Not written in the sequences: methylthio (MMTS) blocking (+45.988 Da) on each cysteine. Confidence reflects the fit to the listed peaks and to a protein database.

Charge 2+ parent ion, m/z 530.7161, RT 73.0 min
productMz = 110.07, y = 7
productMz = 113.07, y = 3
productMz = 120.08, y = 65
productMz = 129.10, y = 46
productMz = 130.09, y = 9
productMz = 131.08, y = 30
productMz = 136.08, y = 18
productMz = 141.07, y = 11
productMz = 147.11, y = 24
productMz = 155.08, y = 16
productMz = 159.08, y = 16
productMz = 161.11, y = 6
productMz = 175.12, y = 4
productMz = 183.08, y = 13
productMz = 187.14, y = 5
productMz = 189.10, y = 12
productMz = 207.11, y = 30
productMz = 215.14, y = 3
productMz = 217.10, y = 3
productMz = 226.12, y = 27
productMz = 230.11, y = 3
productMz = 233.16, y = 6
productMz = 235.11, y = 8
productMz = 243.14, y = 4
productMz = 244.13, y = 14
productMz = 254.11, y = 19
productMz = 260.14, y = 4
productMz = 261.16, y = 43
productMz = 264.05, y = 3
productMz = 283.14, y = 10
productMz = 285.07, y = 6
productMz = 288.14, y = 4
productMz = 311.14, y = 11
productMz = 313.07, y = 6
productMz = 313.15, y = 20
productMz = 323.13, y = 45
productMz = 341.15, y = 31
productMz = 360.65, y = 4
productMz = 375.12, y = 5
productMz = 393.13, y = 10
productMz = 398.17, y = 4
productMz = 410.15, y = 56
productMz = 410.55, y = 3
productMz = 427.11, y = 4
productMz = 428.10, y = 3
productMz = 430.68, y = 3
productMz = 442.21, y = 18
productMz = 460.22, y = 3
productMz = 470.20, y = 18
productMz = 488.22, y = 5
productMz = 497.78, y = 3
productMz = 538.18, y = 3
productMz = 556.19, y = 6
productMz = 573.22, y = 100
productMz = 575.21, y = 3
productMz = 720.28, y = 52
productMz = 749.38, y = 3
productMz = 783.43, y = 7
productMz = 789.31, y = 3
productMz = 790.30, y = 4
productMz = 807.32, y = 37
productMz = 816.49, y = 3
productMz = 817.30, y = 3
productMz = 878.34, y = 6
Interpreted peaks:
mz,ion
120.08,imm. F
129.10,y1-H2O
130.09,y1-NH3
131.08,int(AS-CO)
136.08,imm. Y
141.07,int(AS-H2O)
147.11,y1
155.08,a2
159.08,int(AS)
183.08,b2
207.11,int(SF-CO)
226.12,a3
230.11,int(AAS)
235.11,int(SF)
243.14,y2-H2O
244.13,y2-NH3
254.11,b3
261.16,y2
264.05,int(CN)
283.14,int(FY-CO)
311.14,int(FY)
313.15,a4
323.13,b4-H2O
341.15,b4
360.65,y5²⁺
393.13,y3-NH3
398.17,int(SFY)
410.15,y3
427.11,int(YCN)
430.68,y7-H2O²⁺
460.22,a5
470.20,b5-H2O
488.22,b5
556.19,y4-NH3
573.22,y4
720.28,y5
789.31,y6-H2O
807.32,y6
Proposed peptides:
- [Gln->pyro-Glu]-QAASFYCNK, 0.99
Molecular formula: C46H65N11O14S2
Calculated mass: 1059.4154 Da
Bond coverage: 7 of 8
Protein: 4-hydroxyphenylpyruvate dioxygenase (Hpd, P32755)
Position in protein: 31-39
Organism: Rattus norvegicus
Residues the ladder does not order: Q1-A2

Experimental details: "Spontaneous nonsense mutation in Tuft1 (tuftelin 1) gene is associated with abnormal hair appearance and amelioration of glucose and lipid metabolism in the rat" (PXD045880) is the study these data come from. Species of origin: Rattus norvegicus. Sample conditions: strain: BXH6 recombinant inbred; material: liver; genotype: Tuft1 nonsense mutant. Proteolysis: trypsin. Instrument and fragmentation method: Orbitrap Exploris 480, HCD.